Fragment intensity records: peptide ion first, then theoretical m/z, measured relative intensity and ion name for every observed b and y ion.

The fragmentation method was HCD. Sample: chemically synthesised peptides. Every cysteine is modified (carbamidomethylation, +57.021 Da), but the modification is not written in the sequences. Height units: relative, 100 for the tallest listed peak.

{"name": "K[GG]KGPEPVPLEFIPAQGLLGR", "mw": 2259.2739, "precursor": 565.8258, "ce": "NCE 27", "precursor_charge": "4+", "msms": [[186.124,2,"b2^2"],[232.140,5,"y2"],[322.198,4,"y6^2"],[345.224,7,"y3"],[376.208,9,"b6^2"],[397.224,1,"b10^3"],[406.243,88,"y8^2"],[425.743,15,"b7^2"],[458.309,3,"y4"],[462.785,2,"y9^2"],[474.269,2,"b8^2"],[515.330,26,"y5"],[530.811,7,"b9^2"],[595.332,57,"b10^2"],[643.389,18,"y6"],[654.357,5,"b5"],[668.867,88,"b11^2"],[705.909,8,"y13^2"],[714.426,12,"y7"],[725.409,37,"b12^2"],[809.454,4,"b14^2"],[811.478,100,"y8"],[850.478,24,"b7"],[901.994,2,"b16^2"],[1071.631,1,"y10"],[1189.658,3,"b10"],[1200.674,1,"y11"]]}

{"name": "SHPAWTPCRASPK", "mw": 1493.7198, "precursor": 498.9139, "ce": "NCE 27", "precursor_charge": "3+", "msms": [[225.098,48,"b2"],[244.166,4,"y2"],[408.213,2,"y7^2"],[551.777,5,"y9^2"],[587.295,4,"y10^2"],[626.288,2,"b11^2"],[635.822,100,"y11^2"],[815.419,9,"y7"],[916.467,3,"y8"],[1102.546,3,"y9"]]}

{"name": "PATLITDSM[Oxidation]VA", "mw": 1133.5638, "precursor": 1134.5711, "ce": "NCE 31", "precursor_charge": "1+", "msms": [[270.145,52,"b3"],[383.229,100,"b4"],[496.313,47,"b5"],[597.361,14,"b6"],[712.388,36,"b7"],[799.420,16,"b8"],[1045.523,12,"b10"]]}

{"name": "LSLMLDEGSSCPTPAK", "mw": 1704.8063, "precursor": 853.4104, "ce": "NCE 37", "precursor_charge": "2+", "msms": [[147.113,21,"y1"],[201.123,44,"b2"],[218.150,12,"y2"],[314.207,25,"b3"],[315.203,100,"y3"],[416.250,8,"y4"],[445.248,7,"b4"],[513.303,48,"y5"],[673.334,14,"y6"],[760.366,11,"y7"],[847.398,10,"y8"],[904.419,28,"y9"],[1033.462,20,"y10"],[1148.489,39,"y11"],[1261.573,25,"y12"],[1392.613,9,"y13"]]}

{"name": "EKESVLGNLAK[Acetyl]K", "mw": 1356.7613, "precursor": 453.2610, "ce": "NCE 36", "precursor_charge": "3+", "msms": [[147.113,17,"y1"],[159.113,5,"y2^2"],[251.173,2,"y4^2"],[258.145,24,"b2"],[317.218,100,"y2"],[387.187,9,"b3"],[388.255,90,"y3"],[474.219,5,"b4"],[501.340,36,"y4"],[573.288,18,"b5"],[615.382,16,"y5"],[672.404,48,"y6"],[785.488,6,"y7"],[857.436,5,"b8"]]}

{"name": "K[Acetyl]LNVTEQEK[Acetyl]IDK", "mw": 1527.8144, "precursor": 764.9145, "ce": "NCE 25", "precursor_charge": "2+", "msms": [[147.113,4,"y1"],[262.140,15,"y2"],[284.197,45,"b2"],[375.224,10,"y3"],[398.240,33,"b3"],[497.308,39,"b4"],[545.329,8,"y4"],[598.356,7,"b5"],[623.320,4,"y10^2"],[674.372,7,"y5"],[727.398,4,"b6"],[802.430,14,"y6"],[855.457,3,"b7"],[931.473,27,"y7"],[984.500,5,"b8"],[1032.521,89,"y8"],[1131.589,32,"y9"],[1154.605,8,"b9"],[1245.632,100,"y10"],[1267.689,7,"b10"],[1358.716,10,"y11"],[1382.716,4,"b11"]]}

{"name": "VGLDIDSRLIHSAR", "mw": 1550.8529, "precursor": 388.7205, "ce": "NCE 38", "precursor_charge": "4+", "msms": [[157.097,5,"b2"],[175.119,36,"y1"],[235.627,7,"y4^2"],[246.156,6,"y2"],[313.854,2,"y8^3"],[333.188,24,"y3"],[426.762,2,"y7^2"],[470.278,100,"y8^2"],[527.791,20,"y9^2"],[583.331,13,"y5"],[584.333,22,"y10^2"],[641.847,31,"y11^2"],[696.415,13,"y6"],[700.351,4,"b7"]]}